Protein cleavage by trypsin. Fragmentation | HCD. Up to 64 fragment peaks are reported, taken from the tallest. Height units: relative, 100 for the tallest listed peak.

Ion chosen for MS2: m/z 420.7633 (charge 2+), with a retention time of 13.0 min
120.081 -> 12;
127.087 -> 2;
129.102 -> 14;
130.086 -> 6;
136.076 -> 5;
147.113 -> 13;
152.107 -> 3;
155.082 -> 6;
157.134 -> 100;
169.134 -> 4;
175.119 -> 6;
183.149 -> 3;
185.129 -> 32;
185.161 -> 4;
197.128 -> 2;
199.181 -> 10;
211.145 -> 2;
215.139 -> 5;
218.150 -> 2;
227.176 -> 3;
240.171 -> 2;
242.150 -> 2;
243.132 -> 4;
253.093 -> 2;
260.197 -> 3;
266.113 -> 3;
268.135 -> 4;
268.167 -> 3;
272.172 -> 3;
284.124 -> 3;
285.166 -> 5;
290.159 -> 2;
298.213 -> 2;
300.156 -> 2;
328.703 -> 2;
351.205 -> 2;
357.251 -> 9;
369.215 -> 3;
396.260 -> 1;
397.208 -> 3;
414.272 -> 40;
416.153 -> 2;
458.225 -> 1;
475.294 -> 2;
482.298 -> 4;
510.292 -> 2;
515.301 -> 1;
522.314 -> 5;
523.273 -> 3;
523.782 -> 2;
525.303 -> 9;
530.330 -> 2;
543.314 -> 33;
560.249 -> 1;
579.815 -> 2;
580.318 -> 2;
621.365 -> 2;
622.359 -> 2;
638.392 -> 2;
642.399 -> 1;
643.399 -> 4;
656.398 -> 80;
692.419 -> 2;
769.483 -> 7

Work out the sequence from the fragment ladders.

The neutral mass is 839.512 Da for the 2+ precursor at m/z 420.7633.

y ladder, starting at 19.018 for water plus a proton, read from the C-terminus:
y1 147.113: +128.095 = K
y2 260.197: +113.084 = L/I
y3 357.251: +97.054 = P
y4 414.272: +57.021 = G
y5 543.314: +129.042 = E
y6 656.398: +113.084 = L/I
y7 769.483: +113.085 = L/I
The whole peptide (MH+) lies 71.04 above the last y ion, matching A

b series, reading in from the N-terminus, initial value a proton (1.007):
b2 185.129: +184.122 = a mass that would fit A + L/I
b3 298.213: +113.084 = L/I

The assignment is ALLEGPLK, and calculation gives its mass as 839.512 Da. The masses do not tell L from I, so that choice is not read from the ladders.

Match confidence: 0.99
Interpreted peaks: 157.134 [a2]; 656.398 [y6]; 414.272 [y4]; 543.314 [y5]; 185.129 [b2]; 129.102 [y1-H2O]; 147.113 [y1]; 199.181 [int. LL-CO]; 525.303 [y5-H2O]; 357.251 [y3]; 769.483 [y7]; 130.086 [y1-NH3]; 155.082 [int. GP]; 215.139 [int. LE-CO]; 243.132 [int. LE]; 266.113 [int. EGP-H2O]; 183.149 [int. PL-CO]; 397.208 [int. LEGP]; 227.176 [int. LL]; 260.197 [y2]; 284.124 [int. EGP]; 268.167 [int. GPL]; 127.087 [int. GP-CO]; 328.703 [y6++]; 298.213 [b3]; 211.145 [int. PL]; 300.156 [int. LEG]; 638.392 [y6-H2O]; 396.260 [y4-H2O]